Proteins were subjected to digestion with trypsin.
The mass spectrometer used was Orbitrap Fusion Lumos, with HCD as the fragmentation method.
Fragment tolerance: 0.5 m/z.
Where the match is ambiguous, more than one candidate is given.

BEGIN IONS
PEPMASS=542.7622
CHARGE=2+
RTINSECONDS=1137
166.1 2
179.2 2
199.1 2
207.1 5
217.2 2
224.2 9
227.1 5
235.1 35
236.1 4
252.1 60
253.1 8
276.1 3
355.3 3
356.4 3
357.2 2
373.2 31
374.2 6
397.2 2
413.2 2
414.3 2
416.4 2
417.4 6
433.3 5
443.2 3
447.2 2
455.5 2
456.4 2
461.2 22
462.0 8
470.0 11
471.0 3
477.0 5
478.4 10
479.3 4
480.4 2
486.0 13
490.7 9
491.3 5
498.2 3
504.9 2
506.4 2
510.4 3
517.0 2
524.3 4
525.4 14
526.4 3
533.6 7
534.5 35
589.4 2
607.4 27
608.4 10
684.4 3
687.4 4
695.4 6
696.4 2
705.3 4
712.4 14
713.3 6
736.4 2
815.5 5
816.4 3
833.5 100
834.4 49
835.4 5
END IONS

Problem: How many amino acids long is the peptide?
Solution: Length: 9 residues.

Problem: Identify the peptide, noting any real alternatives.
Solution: NHPEPHPEK (prob. 0.99)

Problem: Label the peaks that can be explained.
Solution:
276.1 y2
373.2 y3
510.4 y4
607.4 y5
833.5 y7
486.0 y8++
252.1 b2
478.4 b4
712.4 b6
470.0 b8++
355.3 y3-H2O
589.4 y5-H2O
815.5 y7-H2O
235.1 b2-NH3
461.2 b4-NH3
695.4 b6-NH3
224.2 a2
684.4 a6
374.2 y3 isotope
462.0 b4-NH3 isotope
479.3 b4 isotope
608.4 y5 isotope
696.4 b6-NH3 isotope
713.3 b6 isotope
834.4 y7 isotope

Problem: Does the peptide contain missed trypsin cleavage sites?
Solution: No missed sites.

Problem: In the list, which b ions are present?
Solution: b2, b4, b6 and b8.

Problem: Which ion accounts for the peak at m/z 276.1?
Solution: The identity of the m/z 276.1 peak is y2: the last 2 residues (EK), charge 1+.